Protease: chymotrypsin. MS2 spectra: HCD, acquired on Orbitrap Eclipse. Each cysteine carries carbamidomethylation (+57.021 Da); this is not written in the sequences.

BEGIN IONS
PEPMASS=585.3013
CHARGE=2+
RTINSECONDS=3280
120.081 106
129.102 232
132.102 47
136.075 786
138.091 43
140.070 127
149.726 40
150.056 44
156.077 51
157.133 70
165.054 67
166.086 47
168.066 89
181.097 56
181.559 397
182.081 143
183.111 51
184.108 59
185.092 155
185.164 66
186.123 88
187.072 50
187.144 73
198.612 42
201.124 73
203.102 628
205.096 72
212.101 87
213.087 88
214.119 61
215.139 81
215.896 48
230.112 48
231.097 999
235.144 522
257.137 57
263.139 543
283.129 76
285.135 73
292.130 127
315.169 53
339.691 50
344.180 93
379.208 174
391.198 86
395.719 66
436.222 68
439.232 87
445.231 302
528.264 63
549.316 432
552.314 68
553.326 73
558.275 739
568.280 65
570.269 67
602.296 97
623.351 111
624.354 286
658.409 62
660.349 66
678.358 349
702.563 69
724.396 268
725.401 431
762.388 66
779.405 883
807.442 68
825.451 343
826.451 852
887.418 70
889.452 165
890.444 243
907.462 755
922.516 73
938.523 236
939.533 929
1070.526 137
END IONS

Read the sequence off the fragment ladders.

Precursor m/z 585.3013 at 2+ works out to 1168.588 Da neutral mass.

y ladder, starting at 19.018 for water plus a proton, read from the C-terminus:
y1 166.086: +147.068 = F
y3 379.208: +213.122 = maybe G + R, or N + V; order not shown
y5 549.316: +170.108 = maybe A + V, or G + L/I; order not shown
y6 678.358: +129.042 = E
y7 779.405: +101.047 = T
y8 907.462: +128.057 = Q
y9 1070.526: +163.064 = Y
Last y ion to whole peptide (MH+): 99.07 = V

From a start of one proton (1.007), the b ions read from the N-terminal end:
b2 263.139: +262.132 = maybe V + Y; order not shown
b3 391.198: +128.059 = Q

What the steps support is VYQTE<170.108><213.122>F; they leave the rest open.

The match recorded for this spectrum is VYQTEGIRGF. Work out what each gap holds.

The gap of 170.108 is GI, calculated 170.106.
The gap of 213.122 is RG, calculated 213.123.
The peptide's calculated mass is 1168.588 Da.

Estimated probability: 0.99
Ions assigned:
  166.086 y1
  379.208 y3
  549.316 y5
  678.358 y6
  779.405 y7
  907.462 y8
  1070.526 y9
  263.139 b2
  391.198 b3
  205.096 y2-H2O
  660.349 y6-H2O
  889.452 y8-H2O
  890.444 y8-NH3
  445.231 y8-H2O^2+
  235.144 a2
  120.081 imm F
  136.075 imm Y
Likely co-fragmented peptide: TELTTAIRTY [z=2] - y1 182.081, b2 231.097, y2 283.129, b3 344.180, y3 439.232, y4 552.314, y5 623.351, y6 724.396, y7 825.451